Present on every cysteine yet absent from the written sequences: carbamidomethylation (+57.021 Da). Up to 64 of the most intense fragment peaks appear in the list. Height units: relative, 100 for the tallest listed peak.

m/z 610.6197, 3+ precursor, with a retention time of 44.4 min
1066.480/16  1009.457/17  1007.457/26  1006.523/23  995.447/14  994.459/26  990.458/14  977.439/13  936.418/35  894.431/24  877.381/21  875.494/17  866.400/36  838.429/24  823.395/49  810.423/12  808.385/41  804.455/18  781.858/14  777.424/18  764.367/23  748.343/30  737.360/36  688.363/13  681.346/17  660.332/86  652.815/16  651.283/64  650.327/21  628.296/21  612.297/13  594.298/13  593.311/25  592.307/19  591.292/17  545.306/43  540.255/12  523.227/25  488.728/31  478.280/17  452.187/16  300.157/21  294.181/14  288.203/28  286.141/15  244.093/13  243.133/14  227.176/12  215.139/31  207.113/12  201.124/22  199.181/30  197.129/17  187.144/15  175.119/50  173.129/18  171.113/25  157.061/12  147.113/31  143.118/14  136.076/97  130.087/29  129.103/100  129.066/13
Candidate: [Formyl]-QASHAQLGDAYDQEIR (0.85) or QAS[Formyl]HAQLGDAYDQEIR (0.05)
Localization is not certain.
Elemental formula: C76H116N24O29 | Theoretical neutral mass: 1828.8340 Da | Intensity explained: 39% | Order not fixed by the main ion series: A2-H4, Q13-E14
Explained peaks (top candidate): 129.066 [a1] | 136.076 [imm Y] | 157.061 [b1] | 175.119 [y1] | 244.093 [internal GDA] | 286.141 [internal LGD] | 288.203 [y2] | 452.187 [b4] | 523.227 [b5] | 545.306 [y4] | 651.283 [b6] | 660.332 [y5] | 764.367 [b7] | 823.395 [y6] | 894.431 [y7] | 936.418 [b9] | 1007.457 [b10] | 1009.457 [y8] | 1066.480 [y9]

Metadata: Organisms in this study: Homo sapiens and Mus musculus. Sample details: strain: hiPSC-derived induced neurons; material: induced neurons; time: 3 weeks; extract: postsynaptic density fraction. The peptides result from digestion with trypsin. Setup: Q Exactive, HCD.